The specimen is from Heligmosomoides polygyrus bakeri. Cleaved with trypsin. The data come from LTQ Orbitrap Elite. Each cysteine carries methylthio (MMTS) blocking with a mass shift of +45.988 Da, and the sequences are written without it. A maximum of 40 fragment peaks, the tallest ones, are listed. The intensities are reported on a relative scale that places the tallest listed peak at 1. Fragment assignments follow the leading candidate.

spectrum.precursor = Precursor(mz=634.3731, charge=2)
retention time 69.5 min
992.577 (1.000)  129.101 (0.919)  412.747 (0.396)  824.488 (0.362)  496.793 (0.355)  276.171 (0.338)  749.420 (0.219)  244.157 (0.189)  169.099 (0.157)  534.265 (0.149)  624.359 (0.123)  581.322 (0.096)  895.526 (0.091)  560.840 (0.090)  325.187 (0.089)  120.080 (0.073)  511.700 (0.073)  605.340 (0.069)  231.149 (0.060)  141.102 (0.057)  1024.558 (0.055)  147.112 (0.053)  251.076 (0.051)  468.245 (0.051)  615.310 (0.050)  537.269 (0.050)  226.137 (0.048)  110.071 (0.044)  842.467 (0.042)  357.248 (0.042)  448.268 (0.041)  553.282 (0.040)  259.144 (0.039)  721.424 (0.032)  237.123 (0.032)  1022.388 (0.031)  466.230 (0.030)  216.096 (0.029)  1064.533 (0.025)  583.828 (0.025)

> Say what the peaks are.
147.112 y1 +K, 357.248 y3 +LP, 824.488 y8, 412.747 y8²⁺, 895.526 y9 +A, 448.268 y9²⁺, 992.577 y10 +P, 496.793 y10²⁺, 560.840 y11²⁺ +K, 276.171 b2 +FK, 129.101 y1-H2O, 259.144 b2-NH3, 141.102 int PA-CO, 169.099 int PA, 466.230 int PAPAE, 468.245 int PAEAV, 537.269 int PAPAEA, 120.080 imm F

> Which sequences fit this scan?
{"FKPAPAEAVLPK": "near certain, 99%"}